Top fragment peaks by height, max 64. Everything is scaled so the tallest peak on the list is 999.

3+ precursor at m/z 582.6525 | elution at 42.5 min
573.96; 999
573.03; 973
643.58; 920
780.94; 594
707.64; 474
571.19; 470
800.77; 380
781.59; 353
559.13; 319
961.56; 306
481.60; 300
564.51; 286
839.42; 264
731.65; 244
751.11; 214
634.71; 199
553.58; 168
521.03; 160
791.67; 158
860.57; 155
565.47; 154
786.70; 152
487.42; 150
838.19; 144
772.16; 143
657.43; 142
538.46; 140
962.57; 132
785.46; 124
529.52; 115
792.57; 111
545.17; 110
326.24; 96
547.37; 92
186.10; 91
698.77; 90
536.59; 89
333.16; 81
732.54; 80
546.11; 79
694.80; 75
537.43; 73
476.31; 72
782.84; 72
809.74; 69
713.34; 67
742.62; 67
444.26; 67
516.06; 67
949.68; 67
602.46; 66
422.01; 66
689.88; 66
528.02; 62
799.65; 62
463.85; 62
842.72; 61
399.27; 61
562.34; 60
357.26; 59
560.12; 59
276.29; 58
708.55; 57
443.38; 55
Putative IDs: {"ANFKPVQTEEDKLVK": "99%"}
Modified residues: none; Molecular formula: C78H128N20O25; Calculated monoisotopic mass: 1744.9359 Da; Explained intensity: 55%; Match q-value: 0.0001; Protein: Asparagine synthetase [glutamine-hydrolyzing] 1 (asnB, P54420); Protein's organism: Bacillus subtilis; Neutral mass: 1744.936 Da
Labelled peaks:
573.96; 999 "n/a"
573.03; 973 "b(10)++"
643.58; 920 "y(11)++"
780.94; 594 "y(13)++"
707.64; 474 "y(12)++"
571.19; 470 "n/a"
800.77; 380 "b(14)++"
781.59; 353 "n/a"
559.13; 319 "y(14)+++"
961.56; 306 "y(8)"
481.60; 300 "y(8)++"
564.51; 286 "n/a"
839.42; 264 "n/a"
731.65; 244 "y(6)"
751.11; 214 "b(13)++"
634.71; 199 "n/a"
553.58; 168 "n/a"
521.03; 160 "n/a"
791.67; 158 "b(14)-H2O++"
860.57; 155 "y(7)"
565.47; 154 "n/a"
786.70; 152 "n/a"
487.42; 150 "y(4)"
838.19; 144 "y(14)++"
772.16; 143 "y(13)-H2O++"
657.43; 142 "b(6)"
538.46; 140 "n/a"
962.57; 132 "y(8) iso1"
785.46; 124 "b(7)"
529.52; 115 "n/a"
792.57; 111 "n/a"
545.17; 110 "y(9)++"
326.24; 96 "n/a"
547.37; 92 "n/a"
186.10; 91 "b(2)"
698.77; 90 "n/a"
536.59; 89 "y(9)-H2O++"
333.16; 81 "b(3)"
732.54; 80 "y(6) iso1"
546.11; 79 "n/a"
694.80; 75 "n/a"
537.43; 73 "n/a"
476.31; 72 "n/a"
782.84; 72 "n/a"
809.74; 69 "n/a"
713.34; 67 "n/a"
742.62; 67 "n/a"
444.26; 67 "n/a"
516.06; 67 "n/a"
949.68; 67 "n/a"
602.46; 66 "y(5)"
422.01; 66 "n/a"
689.88; 66 "n/a"
528.02; 62 "n/a"
799.65; 62 "n/a"
463.85; 62 "n/a"
842.72; 61 "n/a"
399.27; 61 "n/a"
562.34; 60 "n/a"
357.26; 59 "n/a"
560.12; 59 "n/a"
276.29; 58 "n/a"
708.55; 57 "n/a"
443.38; 55 "b(4)-H2O"

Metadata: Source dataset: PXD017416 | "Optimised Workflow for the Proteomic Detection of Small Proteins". Species: Bacillus subtilis subsp. subtilis str. 168. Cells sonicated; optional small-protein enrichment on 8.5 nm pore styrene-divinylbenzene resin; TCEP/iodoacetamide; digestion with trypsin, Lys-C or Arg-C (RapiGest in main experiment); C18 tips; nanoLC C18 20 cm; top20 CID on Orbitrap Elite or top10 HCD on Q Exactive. Recorded for this sample: strain: 168 trp+; material: cells; extract: trypsin digest; method: LTQ Orbitrap Elite, CID. Peptides were produced with trypsin as the protease. Tandem mass spectra were obtained by CID. The fragment scans are low resolution (about ±0.5 m/z).